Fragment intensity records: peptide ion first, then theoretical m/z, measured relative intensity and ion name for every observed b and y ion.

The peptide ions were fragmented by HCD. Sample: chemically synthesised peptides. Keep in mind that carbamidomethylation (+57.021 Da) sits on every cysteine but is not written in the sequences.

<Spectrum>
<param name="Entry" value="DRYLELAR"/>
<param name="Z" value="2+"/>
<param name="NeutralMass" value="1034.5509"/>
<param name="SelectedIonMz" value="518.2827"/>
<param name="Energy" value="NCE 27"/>
<mz>460.769 677.325 764.430 175.119 359.240 861.446 488.283 601.367 790.409 272.135 548.283 246.156</mz>
<rel_int>100 13 13 12 11 11 7 5 5 4 2 1</rel_int>
<annotation>"y7^2+" "b5" "y6" "y1" "y3" "b7" "y4" "y5" "b6" "b2" "b4" "y2"</annotation>
</Spectrum>

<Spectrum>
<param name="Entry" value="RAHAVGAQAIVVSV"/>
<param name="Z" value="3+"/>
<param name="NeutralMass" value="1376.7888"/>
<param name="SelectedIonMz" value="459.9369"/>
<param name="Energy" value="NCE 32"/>
<mz>431.736 396.217 205.118 862.464 488.278 118.086 975.548 663.369 332.188 535.310 537.812 791.427 268.159 296.669 436.242 592.331 1074.617 304.187 365.204</mz>
<rel_int>100 54 25 16 12 10 6 5 3 3 3 3 2 2 2 2 2 1 1</rel_int>
<annotation>"b9^2+" "b8^2+" "y2" "b9" "b10^2+" "y1" "b10" "b7" "b7^2+" "b5" "b11^2+" "b8" "b5^2+" "b6^2+" "b4" "b6" "b11" "y3" "b3"</annotation>
</Spectrum>

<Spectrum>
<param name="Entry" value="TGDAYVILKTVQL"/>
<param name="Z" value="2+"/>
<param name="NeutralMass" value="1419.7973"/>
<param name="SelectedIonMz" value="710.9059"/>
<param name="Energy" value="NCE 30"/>
<mz>274.103 814.540 345.140 913.608 701.456 508.204 588.372 607.272 260.160 720.356 1076.671 159.076 1062.583 833.440 132.102 1161.651 359.229 1147.708 460.277 961.535 1289.710 531.795 581.329</mz>
<rel_int>100 74 63 55 52 50 50 41 32 20 19 17 12 10 7 5 4 4 3 3 3 2 2</rel_int>
<annotation>"b3" "y7" "b4" "y8" "y6" "b5" "y5" "b6" "y2" "b7" "y9" "b2" "b10" "b8" "y1" "b11" "y3" "y10" "y4" "b9" "b12" "b10^2+" "b11^2+"</annotation>
</Spectrum>

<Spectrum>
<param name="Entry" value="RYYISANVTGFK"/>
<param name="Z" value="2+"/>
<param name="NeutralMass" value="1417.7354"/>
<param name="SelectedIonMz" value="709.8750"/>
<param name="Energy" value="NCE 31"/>
<mz>147.113 868.431 1125.569 351.203 452.250 294.181 967.500 1272.637 1068.547 754.388 596.319 484.253 683.351 551.319 823.431 665.362 534.777 936.515 483.235 434.719 636.822 563.288 736.399</mz>
<rel_int>100 75 71 68 66 61 40 37 30 25 20 15 14 13 13 12 11 11 10 8 6 5 5</rel_int>
<annotation>"y1" "b7" "b10" "y3" "y4" "y2" "b8" "b11" "b9" "b6" "b4" "b8^2+" "b5" "y5" "y8" "y6" "b9^2+" "y9" "b3" "b7^2+" "b11^2+" "b10^2+" "y7"</annotation>
</Spectrum>

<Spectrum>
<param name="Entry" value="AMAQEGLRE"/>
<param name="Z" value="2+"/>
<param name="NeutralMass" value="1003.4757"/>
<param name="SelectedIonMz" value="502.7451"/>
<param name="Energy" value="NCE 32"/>
<mz>802.405 603.310 474.267 731.368 203.085 274.122 304.162 366.188 933.446 402.181 417.246 148.060</mz>
<rel_int>100 49 38 38 33 6 6 4 4 2 2 1</rel_int>
<annotation>"y7" "y5" "y4" "y6" "b2" "b3" "y2" "y6^2+" "y8" "b4" "y3" "y1"</annotation>
</Spectrum>

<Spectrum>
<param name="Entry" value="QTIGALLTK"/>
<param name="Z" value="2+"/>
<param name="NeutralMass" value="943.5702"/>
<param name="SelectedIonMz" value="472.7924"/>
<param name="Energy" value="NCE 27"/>
<mz>602.387 715.471 474.329 248.160 358.239 361.245 545.366 147.113 230.114 816.519 343.198</mz>
<rel_int>100 37 25 22 17 14 13 10 10 6 2</rel_int>
<annotation>"y6" "y7" "y4" "y2" "y7^2+" "y3" "y5" "y1" "b2" "y8" "b3"</annotation>
</Spectrum>

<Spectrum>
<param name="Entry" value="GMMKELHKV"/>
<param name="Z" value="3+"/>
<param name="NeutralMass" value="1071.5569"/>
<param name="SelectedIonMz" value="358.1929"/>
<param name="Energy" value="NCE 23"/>
<mz>442.755 377.235 508.275 625.367 383.240 248.666 189.069 246.181 753.462 577.247 496.324 118.086 192.124 478.246</mz>
<rel_int>100 19 14 14 12 10 8 8 7 6 4 2 2 2</rel_int>
<annotation>"y7^2+" "y6^2+" "y8^2+" "y5" "y3" "y4^2+" "b2" "y2" "y6" "b5" "y4" "y1" "y3^2+" "b8^2+"</annotation>
</Spectrum>

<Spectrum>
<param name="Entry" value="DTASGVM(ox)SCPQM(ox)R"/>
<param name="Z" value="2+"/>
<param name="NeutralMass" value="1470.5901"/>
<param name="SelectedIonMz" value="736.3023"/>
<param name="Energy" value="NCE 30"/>
<mz>547.266 941.364 794.328 1097.454 707.296 1184.486 531.241 217.082 471.186 592.746 1040.432 375.151 432.173 175.119 288.119 322.154 520.720 628.265 549.230 678.276 450.213 1255.523 765.308</mz>
<rel_int>100 78 71 38 31 21 17 16 16 16 15 11 11 10 9 9 8 8 6 6 5 4 1</rel_int>
<annotation>"y4" "y7" "y6" "y9" "y5" "y10" "b6" "b2" "y7^2+" "y10^2+" "y8" "b4" "b5" "y1" "b3" "y2" "y8^2+" "y11^2+" "y9^2+" "b7" "y3" "y11" "b8"</annotation>
</Spectrum>

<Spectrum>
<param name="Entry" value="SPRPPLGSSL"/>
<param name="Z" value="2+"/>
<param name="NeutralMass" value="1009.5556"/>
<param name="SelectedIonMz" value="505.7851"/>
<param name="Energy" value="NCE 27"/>
<mz>792.436 219.134 132.102 879.468 705.404 648.383 341.193 185.092 670.377 440.238 396.722 306.166</mz>
<rel_int>100 85 66 57 53 48 31 21 19 18 14 8</rel_int>
<annotation>"b8" "y2" "y1" "b9" "b7" "b6" "b3" "b2" "y7" "b9^2+" "b8^2+" "y3"</annotation>
</Spectrum>

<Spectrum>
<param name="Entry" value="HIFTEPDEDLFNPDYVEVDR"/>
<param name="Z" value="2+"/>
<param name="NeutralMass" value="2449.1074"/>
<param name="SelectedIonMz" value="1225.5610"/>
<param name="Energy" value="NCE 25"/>
<mz>628.309 251.150 992.468 1822.813 1458.654 1106.511 780.389 1100.490 398.219 1366.664 1344.611 175.119 1084.458 499.266 840.389 1610.733 1197.542 518.257 1481.691 969.431 1157.031 1253.580 617.325 911.910</mz>
<rel_int>100 69 55 53 33 31 30 27 25 24 22 20 20 18 17 15 14 13 13 8 8 8 7 5</rel_int>
<annotation>"b5" "b2" "y8" "y15" "b12" "y9" "y6" "y18^2+" "b3" "y11" "b11" "y1" "b9" "b4" "b7" "y13" "b10" "y4" "y12" "b8" "y19^2+" "y10" "y5" "y15^2+"</annotation>
</Spectrum>

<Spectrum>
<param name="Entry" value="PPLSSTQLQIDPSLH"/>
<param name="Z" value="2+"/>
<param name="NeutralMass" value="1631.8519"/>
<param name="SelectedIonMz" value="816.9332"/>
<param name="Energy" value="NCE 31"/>
<mz>453.246 156.077 1180.621 269.161 711.367 952.510 356.193 824.451 1065.594 308.197 568.273 1477.790 195.113</mz>
<rel_int>100 86 55 21 15 15 13 10 9 8 7 6 5</rel_int>
<annotation>"y4" "y1" "b11" "y2" "b7" "b9" "y3" "b8" "b10" "b3" "y5" "b14" "b2"</annotation>
</Spectrum>

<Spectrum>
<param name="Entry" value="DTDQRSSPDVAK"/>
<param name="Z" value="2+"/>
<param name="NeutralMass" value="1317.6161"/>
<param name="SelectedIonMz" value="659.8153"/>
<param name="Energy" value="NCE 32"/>
<mz>494.265 1002.412 218.150 602.302 147.113 1101.481 1172.518 317.218 790.333 551.778 887.385 501.710 551.244 217.082 529.298</mz>
<rel_int>100 94 61 59 51 33 31 29 18 12 12 10 8 6 6</rel_int>
<annotation>"y9^2+" "b9" "y2" "y11^2+" "y1" "b10" "b11" "y3" "b7" "y10^2+" "b8" "b9^2+" "b10^2+" "b2" "y5"</annotation>
</Spectrum>

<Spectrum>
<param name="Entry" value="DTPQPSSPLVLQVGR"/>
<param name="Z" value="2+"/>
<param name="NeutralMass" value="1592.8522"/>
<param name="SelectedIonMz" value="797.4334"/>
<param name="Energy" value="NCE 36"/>
<mz>1152.674 881.557 572.352 1055.621 968.589 671.420 459.267 232.140 1280.732 175.119 331.209 441.282 576.840 784.504 217.082 442.193</mz>
<rel_int>100 23 8 8 7 6 4 3 3 2 2 2 2 2 1 1</rel_int>
<annotation>"y11" "y8" "y5" "y10" "y9" "y6" "y4" "y2" "y12" "y1" "y3" "y8^2+" "y11^2+" "y7" "b2" "b4"</annotation>
</Spectrum>

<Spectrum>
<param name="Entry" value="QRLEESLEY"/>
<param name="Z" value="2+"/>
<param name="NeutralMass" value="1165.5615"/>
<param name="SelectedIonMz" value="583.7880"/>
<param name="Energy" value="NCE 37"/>
<mz>743.368 182.081 656.336 856.452 985.495 527.294 285.167 372.188 398.251 311.124 328.672 493.251</mz>
<rel_int>100 94 47 44 33 23 11 4 4 3 3 3</rel_int>
<annotation>"b6" "y1" "b5" "b7" "b8" "b4" "b2" "b6^2+" "b3" "y2" "b5^2+" "b8^2+"</annotation>
</Spectrum>